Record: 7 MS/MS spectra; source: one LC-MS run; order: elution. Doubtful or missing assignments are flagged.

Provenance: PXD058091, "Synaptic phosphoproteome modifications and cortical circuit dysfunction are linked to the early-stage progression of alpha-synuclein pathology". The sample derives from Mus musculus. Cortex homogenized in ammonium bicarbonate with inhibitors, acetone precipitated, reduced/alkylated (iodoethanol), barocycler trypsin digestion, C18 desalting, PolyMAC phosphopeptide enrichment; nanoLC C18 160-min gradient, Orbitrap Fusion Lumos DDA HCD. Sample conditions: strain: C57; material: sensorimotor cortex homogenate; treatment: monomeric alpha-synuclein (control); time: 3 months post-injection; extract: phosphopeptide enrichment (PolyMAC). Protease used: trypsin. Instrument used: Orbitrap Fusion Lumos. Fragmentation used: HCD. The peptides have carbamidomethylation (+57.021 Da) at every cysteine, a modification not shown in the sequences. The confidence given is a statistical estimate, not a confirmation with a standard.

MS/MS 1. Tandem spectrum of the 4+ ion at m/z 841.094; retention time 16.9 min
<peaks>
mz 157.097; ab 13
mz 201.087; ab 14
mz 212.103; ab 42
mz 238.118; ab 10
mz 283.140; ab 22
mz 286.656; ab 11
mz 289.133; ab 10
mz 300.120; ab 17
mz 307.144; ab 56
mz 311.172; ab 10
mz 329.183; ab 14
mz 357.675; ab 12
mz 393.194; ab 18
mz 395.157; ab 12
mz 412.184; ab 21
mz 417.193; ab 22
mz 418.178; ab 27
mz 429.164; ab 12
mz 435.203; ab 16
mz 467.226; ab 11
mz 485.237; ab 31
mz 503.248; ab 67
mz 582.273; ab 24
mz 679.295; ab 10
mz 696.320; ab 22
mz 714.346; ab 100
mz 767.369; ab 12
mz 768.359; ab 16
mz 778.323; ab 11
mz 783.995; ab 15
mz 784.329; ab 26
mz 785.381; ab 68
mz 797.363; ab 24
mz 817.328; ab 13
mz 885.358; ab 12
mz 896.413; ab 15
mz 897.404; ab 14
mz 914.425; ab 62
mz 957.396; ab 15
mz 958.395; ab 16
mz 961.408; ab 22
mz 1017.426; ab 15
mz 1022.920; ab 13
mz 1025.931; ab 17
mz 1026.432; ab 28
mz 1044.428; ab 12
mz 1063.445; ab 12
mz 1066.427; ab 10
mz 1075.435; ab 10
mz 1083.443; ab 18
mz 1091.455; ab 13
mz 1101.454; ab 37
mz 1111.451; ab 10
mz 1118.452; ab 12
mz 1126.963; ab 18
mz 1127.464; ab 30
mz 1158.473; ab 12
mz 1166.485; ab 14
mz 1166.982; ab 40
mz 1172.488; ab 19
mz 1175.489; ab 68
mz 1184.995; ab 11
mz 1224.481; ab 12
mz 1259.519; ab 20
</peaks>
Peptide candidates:
- KAESSPNAEPSDEGNS[Phospho]REHSAGSCTNFQCK - fairly high
Peak identities:
201.087 internal AE
212.103 internal PN
283.140 internal PNA
289.133 y2-H2O
300.120 internal PSD
307.144 y2
311.172 b3-H2O
329.183 b3
357.675 b7^2+
393.194 b8^2+
412.184 internal PNAE
417.193 y3-H2O
418.178 y3-NH3
429.164 internal EPSD
435.203 y3
485.237 b5-H2O
503.248 b5
582.273 y4
679.295 y5-NH3
696.320 y5
714.346 b7
767.369 b8-H2O
768.359 b8-NH3
785.381 b8
797.363 y6
896.413 b9-H2O
897.404 b9-NH3
914.425 b9
957.396 y7
958.395 y7 isotope
961.408 y17-H3PO4^2+
1025.931 y18-H3PO4^2+
1026.432 y18-H3PO4^2+ isotope
1044.428 y8
1083.443 y9-H2O
1101.454 y9
1126.963 y20-H3PO4^2+
1127.464 y20-H3PO4^2+ isotope
1172.488 y10
1175.489 y21-H3PO4^2+
1224.481 y21^2+
1259.519 y11

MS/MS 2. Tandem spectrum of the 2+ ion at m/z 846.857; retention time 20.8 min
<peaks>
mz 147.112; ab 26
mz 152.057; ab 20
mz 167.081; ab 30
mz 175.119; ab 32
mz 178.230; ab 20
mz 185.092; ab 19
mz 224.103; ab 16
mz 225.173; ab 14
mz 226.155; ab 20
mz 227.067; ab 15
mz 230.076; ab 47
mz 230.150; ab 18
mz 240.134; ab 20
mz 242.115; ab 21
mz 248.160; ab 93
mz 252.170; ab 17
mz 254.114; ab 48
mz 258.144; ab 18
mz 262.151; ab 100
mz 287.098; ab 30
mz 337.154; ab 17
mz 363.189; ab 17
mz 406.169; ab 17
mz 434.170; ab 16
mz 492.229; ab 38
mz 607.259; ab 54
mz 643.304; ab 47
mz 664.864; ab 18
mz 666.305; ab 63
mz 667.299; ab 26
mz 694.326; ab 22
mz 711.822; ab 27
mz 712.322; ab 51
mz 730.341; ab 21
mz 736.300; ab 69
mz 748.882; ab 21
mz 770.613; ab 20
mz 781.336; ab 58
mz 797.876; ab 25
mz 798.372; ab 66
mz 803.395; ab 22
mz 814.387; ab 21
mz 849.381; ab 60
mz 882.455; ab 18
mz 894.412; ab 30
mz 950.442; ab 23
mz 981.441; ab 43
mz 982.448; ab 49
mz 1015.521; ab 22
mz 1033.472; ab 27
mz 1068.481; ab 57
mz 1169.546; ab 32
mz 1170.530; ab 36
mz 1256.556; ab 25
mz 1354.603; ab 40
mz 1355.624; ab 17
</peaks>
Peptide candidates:
- TAS[Phospho]PSTSSIDSTTDSR - fairly high
Peak identities:
175.119 y1
242.115 b3-H3PO4
262.151 y2
666.305 y6
711.822 y14-H3PO4^2+
781.336 y7
797.876 p-H3PO4^2+
814.387 b9-H3PO4
894.412 y8
981.441 y9
982.448 y9 isotope
1068.481 y10
1169.546 y11
1256.556 y12

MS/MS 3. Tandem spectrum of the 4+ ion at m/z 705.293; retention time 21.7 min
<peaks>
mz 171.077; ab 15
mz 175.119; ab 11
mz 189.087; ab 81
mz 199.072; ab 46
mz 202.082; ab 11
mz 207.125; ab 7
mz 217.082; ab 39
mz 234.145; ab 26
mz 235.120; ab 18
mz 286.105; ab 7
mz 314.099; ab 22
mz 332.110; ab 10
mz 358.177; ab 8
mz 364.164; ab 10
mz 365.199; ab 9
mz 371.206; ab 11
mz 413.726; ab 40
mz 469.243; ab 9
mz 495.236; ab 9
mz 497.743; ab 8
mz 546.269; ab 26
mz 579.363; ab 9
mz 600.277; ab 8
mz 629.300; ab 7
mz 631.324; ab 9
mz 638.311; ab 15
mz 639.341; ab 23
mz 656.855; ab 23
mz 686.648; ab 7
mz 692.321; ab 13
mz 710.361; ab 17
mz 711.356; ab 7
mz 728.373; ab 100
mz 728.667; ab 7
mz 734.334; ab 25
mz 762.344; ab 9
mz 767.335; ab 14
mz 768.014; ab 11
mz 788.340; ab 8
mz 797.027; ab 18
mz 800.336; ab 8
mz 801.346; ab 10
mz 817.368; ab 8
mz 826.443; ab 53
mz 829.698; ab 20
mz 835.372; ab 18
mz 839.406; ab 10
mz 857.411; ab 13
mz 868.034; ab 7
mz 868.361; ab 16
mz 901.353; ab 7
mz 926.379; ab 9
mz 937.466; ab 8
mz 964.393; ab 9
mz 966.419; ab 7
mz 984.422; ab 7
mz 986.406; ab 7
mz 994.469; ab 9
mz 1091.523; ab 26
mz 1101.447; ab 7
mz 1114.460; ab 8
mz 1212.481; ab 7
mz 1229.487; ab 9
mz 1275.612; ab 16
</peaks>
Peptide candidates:
- DTDSTGS[Phospho]PDRDGMQPSPHEPPYHSK - medium
- DTDS[Phospho]TGSPDRDGMQPSPHEPPYHSK - very low
- DTDST[Phospho]GSPDRDGMQPSPHEPPYHSK - very low
Peak identities for the first candidate:
189.087 a2
199.072 b2-H2O
207.125 internal PH-CO
217.082 b2
234.145 y2
235.120 internal PH
314.099 b3-H2O
332.110 b3
358.177 internal PPY
364.164 internal PHE
371.206 y3
495.236 internal PPYH
497.743 y8^2+
546.269 y9^2+
629.300 y11-H2O^2+
631.324 y5
638.311 y11^2+
692.321 y18^3+
710.361 y6-H2O
711.356 y6-NH3
728.373 y6
829.698 y22^3+
839.406 y7-H2O
857.411 y7
868.034 y23^3+
868.361 y23^3+ isotope
994.469 y8
1091.523 y9
1275.612 y11

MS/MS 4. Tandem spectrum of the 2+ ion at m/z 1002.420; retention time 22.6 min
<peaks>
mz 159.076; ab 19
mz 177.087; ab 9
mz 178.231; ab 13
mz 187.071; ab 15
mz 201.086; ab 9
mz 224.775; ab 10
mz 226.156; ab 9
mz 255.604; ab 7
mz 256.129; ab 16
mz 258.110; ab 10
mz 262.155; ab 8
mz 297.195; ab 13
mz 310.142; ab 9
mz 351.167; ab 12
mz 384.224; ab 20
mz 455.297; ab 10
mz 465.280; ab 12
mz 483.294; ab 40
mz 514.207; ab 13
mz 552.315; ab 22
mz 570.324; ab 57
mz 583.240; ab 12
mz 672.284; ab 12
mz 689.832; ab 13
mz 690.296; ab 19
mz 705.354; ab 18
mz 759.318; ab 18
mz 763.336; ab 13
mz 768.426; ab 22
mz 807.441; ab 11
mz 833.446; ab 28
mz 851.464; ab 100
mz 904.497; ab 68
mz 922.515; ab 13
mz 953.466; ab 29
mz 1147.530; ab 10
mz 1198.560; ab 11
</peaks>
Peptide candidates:
- KPASVSPTT[Phospho]PTS[Phospho]PTEGEAS - fairly high
Peak identities:
159.076 y2-H2O
177.087 y2
187.071 internal EG
201.086 internal EA
226.156 b2
256.129 internal PAS
258.110 internal GEA
297.195 b3
384.224 b4
455.297 a5
465.280 b5-H2O
483.294 b5
552.315 b6-H2O
570.324 b6
672.284 y7-H2O
690.296 y7
759.318 y8-H3PO4
768.426 b8
851.464 b9-H3PO4
1147.530 b11

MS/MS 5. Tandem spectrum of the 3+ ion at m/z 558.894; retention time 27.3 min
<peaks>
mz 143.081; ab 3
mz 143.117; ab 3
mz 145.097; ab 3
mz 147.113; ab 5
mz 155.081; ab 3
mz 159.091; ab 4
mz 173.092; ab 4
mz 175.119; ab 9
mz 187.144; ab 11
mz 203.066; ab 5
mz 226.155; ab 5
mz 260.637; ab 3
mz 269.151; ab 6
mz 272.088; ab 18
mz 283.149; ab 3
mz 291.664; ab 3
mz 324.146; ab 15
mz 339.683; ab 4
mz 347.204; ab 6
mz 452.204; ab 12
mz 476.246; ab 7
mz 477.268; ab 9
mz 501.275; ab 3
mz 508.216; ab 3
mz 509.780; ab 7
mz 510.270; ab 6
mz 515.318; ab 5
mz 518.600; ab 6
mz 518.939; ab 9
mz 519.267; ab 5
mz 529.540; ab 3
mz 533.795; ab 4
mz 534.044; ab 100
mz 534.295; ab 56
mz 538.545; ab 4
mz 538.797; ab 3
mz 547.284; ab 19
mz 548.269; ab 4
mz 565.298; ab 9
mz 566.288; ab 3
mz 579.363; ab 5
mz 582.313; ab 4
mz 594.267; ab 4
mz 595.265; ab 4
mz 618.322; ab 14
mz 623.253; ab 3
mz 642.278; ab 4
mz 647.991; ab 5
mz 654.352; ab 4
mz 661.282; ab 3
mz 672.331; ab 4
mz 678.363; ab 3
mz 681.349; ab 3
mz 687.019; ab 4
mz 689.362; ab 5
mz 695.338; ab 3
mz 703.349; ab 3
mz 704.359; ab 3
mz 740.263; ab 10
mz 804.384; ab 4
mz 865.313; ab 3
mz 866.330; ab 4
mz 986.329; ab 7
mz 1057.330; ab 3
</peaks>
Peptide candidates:
- S[Phospho]RSDVDMDAAAEATR - low
- SRS[Phospho]DVDMDAAAEATR - low
Peak identities for the first candidate:
175.119 y1
347.204 y3
476.246 y4
547.284 y5
618.322 y6
642.278 b6-H3PO4
672.331 y7-NH3
689.362 y7
740.263 b6
804.384 y8
986.329 b8

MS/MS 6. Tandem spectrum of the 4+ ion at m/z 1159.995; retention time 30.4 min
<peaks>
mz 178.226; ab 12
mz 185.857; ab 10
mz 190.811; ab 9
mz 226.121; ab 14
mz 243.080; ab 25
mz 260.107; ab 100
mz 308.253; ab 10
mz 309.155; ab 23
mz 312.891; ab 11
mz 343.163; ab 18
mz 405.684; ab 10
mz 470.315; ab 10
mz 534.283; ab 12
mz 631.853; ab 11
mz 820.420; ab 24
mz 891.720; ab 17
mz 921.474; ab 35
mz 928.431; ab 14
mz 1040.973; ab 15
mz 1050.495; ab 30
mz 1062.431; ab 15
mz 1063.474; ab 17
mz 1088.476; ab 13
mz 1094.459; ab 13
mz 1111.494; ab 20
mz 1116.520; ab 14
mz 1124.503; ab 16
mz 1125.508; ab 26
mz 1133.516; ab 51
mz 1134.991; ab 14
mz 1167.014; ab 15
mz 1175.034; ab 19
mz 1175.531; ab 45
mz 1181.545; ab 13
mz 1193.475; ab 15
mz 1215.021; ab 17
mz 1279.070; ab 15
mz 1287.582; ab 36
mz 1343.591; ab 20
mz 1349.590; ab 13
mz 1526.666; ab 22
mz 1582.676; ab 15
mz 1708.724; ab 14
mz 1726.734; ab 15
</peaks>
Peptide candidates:
- MQVDQEEPHTEEQQQQPQT[Phospho]PAENKAESEEMETSQAGSKDK - fairly high
Peak identities:
226.121 internal QP
243.080 b2-NH3
260.107 b2
343.163 internal QVD
534.283 y5
820.420 y8
921.474 y9
1040.973 y19-NH3^2+
1050.495 y10
1094.459 b9
1124.503 y21-H2O^2+
1133.516 y21^2+
1175.034 y22-H3PO4^2+
1175.531 y22-H3PO4^2+ isotope
1181.545 y11
1215.021 y22-H2O^2+
1287.582 y24-H3PO4^2+
1526.666 y14
1708.724 y16-H2O
1726.734 y16

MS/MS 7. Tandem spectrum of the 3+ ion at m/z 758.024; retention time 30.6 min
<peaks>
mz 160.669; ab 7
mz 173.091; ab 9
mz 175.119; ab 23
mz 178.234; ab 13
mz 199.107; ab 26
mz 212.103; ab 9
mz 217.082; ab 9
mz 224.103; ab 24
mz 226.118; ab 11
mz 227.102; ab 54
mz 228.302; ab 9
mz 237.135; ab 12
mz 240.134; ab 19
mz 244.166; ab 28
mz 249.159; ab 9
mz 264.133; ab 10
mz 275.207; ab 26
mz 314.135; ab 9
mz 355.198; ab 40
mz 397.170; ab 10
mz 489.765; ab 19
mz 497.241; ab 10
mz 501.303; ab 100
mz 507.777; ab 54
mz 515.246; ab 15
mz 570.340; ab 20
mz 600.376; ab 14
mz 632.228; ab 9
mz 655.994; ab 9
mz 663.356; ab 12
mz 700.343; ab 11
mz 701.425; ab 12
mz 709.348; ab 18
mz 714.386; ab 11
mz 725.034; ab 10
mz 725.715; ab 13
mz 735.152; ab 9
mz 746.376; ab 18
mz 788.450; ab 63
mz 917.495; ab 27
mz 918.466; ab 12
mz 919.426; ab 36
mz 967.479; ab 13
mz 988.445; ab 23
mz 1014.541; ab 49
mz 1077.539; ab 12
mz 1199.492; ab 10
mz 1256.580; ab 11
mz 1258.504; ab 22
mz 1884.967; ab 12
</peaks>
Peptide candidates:
- ATS[Phospho]PPHLDGTSNPESTVPEKK - medium
Peak identities:
173.091 b2
275.207 y2
314.135 internal PES
355.198 internal PEK
501.303 y4
507.777 y9^2+
600.376 y5
701.425 y6
788.450 y7
917.495 y8
918.466 y17^2+
1014.541 y9
1258.504 b12